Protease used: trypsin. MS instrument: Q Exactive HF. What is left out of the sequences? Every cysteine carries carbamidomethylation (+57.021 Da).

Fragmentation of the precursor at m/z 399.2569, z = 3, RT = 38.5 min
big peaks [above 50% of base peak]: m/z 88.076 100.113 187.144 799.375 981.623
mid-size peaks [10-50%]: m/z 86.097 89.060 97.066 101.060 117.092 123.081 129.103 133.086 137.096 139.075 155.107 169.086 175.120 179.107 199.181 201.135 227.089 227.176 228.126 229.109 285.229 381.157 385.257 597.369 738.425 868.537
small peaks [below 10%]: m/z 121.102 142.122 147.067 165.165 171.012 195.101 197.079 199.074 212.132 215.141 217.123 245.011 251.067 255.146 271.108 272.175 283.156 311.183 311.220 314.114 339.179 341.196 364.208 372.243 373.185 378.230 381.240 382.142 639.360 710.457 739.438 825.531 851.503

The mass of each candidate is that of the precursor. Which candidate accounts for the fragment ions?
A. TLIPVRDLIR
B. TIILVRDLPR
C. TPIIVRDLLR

B, which is TIILVRDLPR.

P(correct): 99%
What each peak is: 187.144 a2; 981.623 y8; 86.097 imm. L/I; 385.257 y3; 175.120 y1; 868.537 y7; 738.425 y6-NH3; 851.503 y7-NH3; 255.146 y2-NH3; 215.141 b2; 639.360 y5-NH3; 272.175 y2; 378.230 y6++